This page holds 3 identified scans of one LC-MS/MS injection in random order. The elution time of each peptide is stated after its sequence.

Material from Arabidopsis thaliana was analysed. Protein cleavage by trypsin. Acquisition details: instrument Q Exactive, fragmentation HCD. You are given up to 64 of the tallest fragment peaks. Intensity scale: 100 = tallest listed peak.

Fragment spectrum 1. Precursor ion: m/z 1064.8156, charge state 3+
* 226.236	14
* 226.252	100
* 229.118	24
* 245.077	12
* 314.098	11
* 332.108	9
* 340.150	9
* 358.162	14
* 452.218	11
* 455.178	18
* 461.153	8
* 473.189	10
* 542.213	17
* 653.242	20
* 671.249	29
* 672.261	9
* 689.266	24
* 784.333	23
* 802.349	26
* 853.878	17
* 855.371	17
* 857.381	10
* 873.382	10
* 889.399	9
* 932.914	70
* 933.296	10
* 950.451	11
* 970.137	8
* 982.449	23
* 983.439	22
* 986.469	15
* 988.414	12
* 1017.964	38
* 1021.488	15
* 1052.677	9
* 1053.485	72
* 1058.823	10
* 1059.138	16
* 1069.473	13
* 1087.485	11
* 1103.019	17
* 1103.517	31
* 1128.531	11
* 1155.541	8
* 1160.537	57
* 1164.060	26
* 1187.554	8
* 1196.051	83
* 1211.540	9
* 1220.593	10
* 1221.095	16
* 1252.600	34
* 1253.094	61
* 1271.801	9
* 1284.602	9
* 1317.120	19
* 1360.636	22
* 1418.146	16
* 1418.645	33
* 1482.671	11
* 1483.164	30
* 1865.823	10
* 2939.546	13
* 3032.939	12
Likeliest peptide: EVEDSELADVAAVSAGNNHEVGSM[Oxidation]IAEAM[Oxidation]SK (99%)
Ion assignments:
452.22: y4
1155.54: y11
853.88: y16 2+
889.40: y17 2+ +A
932.91: y18 2+ +S
982.45: y19 2+ +V
1017.96: y20 2+ +A
1053.49: y21 2+ +A
1103.02: y22 2+ +V
1160.54: y23 2+ +D
1196.05: y24 2+ +A
1252.60: y25 2+ +L
1317.12: y26 2+ +E
1360.64: y27 2+ +S
1418.15: y28 2+ +D
1482.67: y29 2+ +E
229.12: b2 +EV
358.16: b3 +E
473.19: b4 +D
689.27: b6 +SE
802.35: b7 +L
873.38: b8 +A
988.41: b9 +D
1087.49: b10 +V
1220.59: y12-CH4SO
950.45: y19-CH4SO 2+
1021.49: y21-CH4SO 2+
1128.53: y23-CH4SO 2+
1164.06: y24-CH4SO 2+
340.15: b3-H2O
455.18: b4-H2O
542.21: b5-H2O
671.25: b6-H2O
784.33: b7-H2O
855.37: b8-H2O
1069.47: b10-H2O
1211.54: b12-H2O
1058.82: precursor-H2O 3+
1059.14: precursor-NH3 3+
245.08: int ED
314.10: int EDS-H2O
332.11: int EDS
461.15: int EDSE
1103.52: y22 2+ 13C
1253.09: y25 2+ 13C
1418.65: y28 2+ 13C
1483.16: y29 2+ 13C
RT (min): 85.0

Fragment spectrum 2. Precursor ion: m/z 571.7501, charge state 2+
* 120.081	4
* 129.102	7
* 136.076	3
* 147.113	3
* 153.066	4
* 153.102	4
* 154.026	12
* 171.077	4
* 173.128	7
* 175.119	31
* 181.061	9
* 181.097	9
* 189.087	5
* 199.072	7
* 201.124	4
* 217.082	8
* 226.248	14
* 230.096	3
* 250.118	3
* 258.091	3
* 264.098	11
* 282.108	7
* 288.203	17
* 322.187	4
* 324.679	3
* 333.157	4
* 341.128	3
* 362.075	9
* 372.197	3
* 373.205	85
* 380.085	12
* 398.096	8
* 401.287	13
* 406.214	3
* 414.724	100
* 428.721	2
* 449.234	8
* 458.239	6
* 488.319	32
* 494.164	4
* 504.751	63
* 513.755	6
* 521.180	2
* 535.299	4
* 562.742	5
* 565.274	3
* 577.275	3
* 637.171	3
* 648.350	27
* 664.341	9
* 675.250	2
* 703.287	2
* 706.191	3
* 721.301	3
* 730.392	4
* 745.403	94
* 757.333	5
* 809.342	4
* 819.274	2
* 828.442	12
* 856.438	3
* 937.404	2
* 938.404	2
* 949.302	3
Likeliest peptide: EST[Phospho]PC[Carbamidomethyl]SLIR (99%)
Ion assignments:
175.12: y1 +R
288.20: y2 +I
401.29: y3 +L
488.32: y4 +S
648.35: y5 +C[Carbamidomethyl]
324.68: y5 2+
745.40: y6 +P
373.21: y6 2+
217.08: b2 +ES
398.10: b3 +T[Phospho]
828.44: y7-H3PO4
414.72: y7-H3PO4 2+
458.24: y8-H3PO4 2+
199.07: b2-H2O
380.09: b3-H2O
637.17: b5-H2O
189.09: a2
562.74: precursor-H2O 2+
173.13: int SL-CO
201.12: int SL
230.10: int PC[Carbamidomethyl]-CO
258.09: int PC[Carbamidomethyl]
RT (min): 49.9

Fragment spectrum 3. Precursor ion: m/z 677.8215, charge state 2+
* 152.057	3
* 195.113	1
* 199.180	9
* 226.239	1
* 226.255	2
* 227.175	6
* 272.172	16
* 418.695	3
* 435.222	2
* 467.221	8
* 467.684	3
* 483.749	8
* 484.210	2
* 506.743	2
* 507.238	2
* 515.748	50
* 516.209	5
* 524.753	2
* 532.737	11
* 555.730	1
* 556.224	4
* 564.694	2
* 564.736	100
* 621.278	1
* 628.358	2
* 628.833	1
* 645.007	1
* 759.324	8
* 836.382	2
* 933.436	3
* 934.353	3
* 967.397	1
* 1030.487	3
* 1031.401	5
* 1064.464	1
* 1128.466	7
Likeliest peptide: LLPPPM[Oxidation]NHS[Phospho]PR (99%)
Ion assignments:
272.17: y2 +PR
934.35: y7
467.68: y7 2+
516.21: y8 2+ +P
1128.47: y9 +P
564.74: y9 2+
621.28: y10 2+ +L
227.18: b2 +LL
836.38: y7-H3PO4
418.70: y7-H3PO4 2+
933.44: y8-H3PO4
467.22: y8-H3PO4 2+
484.21: y8-CH4SO 2+
1030.49: y9-H3PO4
1064.46: y9-CH4SO
515.75: y9-H3PO4 2+
532.74: y9-CH4SO 2+
555.73: y9-H2O 2+
556.22: y9-NH3 2+
199.18: a2
628.83: precursor-H3PO4 2+
195.11: int PP
RT (min): 30.4